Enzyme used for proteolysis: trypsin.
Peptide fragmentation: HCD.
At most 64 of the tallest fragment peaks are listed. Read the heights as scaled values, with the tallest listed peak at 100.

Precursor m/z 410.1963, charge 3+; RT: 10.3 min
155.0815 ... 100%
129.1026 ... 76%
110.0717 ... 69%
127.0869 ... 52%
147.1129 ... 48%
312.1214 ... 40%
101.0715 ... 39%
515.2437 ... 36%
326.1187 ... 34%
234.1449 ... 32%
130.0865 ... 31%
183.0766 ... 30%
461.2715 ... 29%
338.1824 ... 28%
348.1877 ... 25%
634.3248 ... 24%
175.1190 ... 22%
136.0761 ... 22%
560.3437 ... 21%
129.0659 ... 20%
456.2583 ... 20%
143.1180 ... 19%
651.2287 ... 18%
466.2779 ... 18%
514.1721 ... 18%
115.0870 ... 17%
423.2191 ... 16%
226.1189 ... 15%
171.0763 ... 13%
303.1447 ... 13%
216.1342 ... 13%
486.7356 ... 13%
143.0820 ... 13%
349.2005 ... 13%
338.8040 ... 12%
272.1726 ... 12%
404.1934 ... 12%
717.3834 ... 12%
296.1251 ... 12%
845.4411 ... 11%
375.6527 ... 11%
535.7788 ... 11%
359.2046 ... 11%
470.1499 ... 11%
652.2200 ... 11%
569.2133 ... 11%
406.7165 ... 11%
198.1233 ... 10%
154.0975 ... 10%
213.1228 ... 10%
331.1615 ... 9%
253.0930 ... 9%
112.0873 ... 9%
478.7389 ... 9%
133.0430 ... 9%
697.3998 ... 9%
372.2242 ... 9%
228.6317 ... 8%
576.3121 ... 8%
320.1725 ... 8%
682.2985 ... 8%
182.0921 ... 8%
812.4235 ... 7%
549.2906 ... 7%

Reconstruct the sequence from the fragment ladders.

Precursor neutral mass is 1227.567 Da (m/z 410.1963, charge state 3+).

y ions: C-terminus first, starting mass water plus a proton (19.018):
y1 147.1129: +128.0951 = K
y2 234.1449: +87.0320 = S
y3 348.1877: +114.0428 = N
y4 461.2715: +113.0838 = L/I
y5 560.3437: +99.0722 = V
y6 697.3998: +137.0561 = H
y7 812.4235: +115.0237 = D
From the final y ion to the whole peptide (MH+): 416.15 = an unread stretch

Together the steps give [416.15]DHVLNSK, with each open stretch written as its mass. I and L are not distinguished.

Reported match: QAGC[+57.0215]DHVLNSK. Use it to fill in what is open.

QAGC[+57.0215] accounts for the 416.15 gap (calc. 416.148).
Its calculated mass is 1227.567 Da, and the precursor gives 1227.567.

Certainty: near certain
Fragment ions:
147.11  y1
234.14  y2
348.19  y3
461.27  y4
560.34  y5
697.40  y6
349.20  y6^2
812.42  y7
406.72  y7^2
486.74  y8^2
515.24  y9^2
129.10  y1-H2O
130.09  y1-NH3
216.13  y2-H2O
331.16  y3-NH3
182.09  b2-H2O
183.08  b2-NH3
514.17  b5-H2O
651.23  b6-H2O
652.22  b6-NH3
326.12  b6-H2O^2
375.65  b7-H2O^2
101.07  a1
404.19  p-H2O^3
129.07  int AG
253.09  int DH
110.07  Imm-H
133.04  Imm-C(cam)